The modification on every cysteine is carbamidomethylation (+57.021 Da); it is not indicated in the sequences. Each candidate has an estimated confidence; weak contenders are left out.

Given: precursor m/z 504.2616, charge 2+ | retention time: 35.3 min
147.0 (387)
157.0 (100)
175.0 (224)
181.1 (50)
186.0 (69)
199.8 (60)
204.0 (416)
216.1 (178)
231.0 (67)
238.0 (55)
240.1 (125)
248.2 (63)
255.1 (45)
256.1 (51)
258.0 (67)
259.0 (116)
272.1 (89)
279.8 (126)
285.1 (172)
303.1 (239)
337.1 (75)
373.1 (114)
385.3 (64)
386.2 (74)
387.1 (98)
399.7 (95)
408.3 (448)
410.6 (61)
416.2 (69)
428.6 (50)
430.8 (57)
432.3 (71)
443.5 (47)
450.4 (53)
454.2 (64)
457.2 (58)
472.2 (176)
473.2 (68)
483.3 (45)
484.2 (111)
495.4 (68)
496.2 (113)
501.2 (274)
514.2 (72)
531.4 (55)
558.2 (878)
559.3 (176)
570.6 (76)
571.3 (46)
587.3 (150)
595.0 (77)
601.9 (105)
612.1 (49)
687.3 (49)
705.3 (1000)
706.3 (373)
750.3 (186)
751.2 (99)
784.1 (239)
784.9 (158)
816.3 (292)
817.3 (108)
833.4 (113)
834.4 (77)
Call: SSQFGPTVGK
Chance of being right: 99%
Also possible: none close
Modified residues: none | Formula: C44H70N12O15 | Theoretical neutral mass: 1006.5084 Da | Share of listed intensity explained: 62% | Backbone bonds with an ion: 5 of 9 | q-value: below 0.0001 | Protein match: Multifunctional fusion protein (secD, E8RKA1) | Protein positions: 539-548 | Protein's organism: Filifactor alocis | Measured neutral mass: 1006.509 Da
Assignments:
| m/z | ion |
|---|---|
| 147.0 | y1 or a2 |
| 157.0 | b2-H2O |
| 175.0 | b2 |
| 186.0 | y2-H2O |
| 204.0 | y2 |
| 279.8 | y6++ |
| 285.1 | b3-H2O |
| 303.1 | b3 or y3 |
| 386.2 | y4-H2O |
| 387.1 | y4-NH3 |
| 408.3 | y8-H2O++ |
| 483.3 | y5-H2O |
| 484.2 | y5-NH3 |
| 501.2 | y5 |
| 558.2 | y6 |
| 559.3 | y6 isotope |
| 705.3 | y7 |
| 706.3 | y7 isotope |
| 816.3 | y8-NH3 |
| 817.3 | y8-NH3 isotope |
| 833.4 | y8 |
| 834.4 | y8 isotope |

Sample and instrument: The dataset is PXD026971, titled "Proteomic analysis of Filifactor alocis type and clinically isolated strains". Sample species: Filifactor alocis. Plate-grown cells (FAA, anaerobic, 3 days) suspended in PBS, digested with PreOmics iST kit; nano-LC C18 (EASY-Spray) 110 min gradient, Orbitrap Fusion DDA, HCD ion trap MS/MS; pooled reference sample for Progenesis label-free quantification. The digest was prepared with trypsin. Which instrument and fragmentation? Orbitrap Fusion and HCD. The fragment scans are low resolution (about ±0.5 m/z).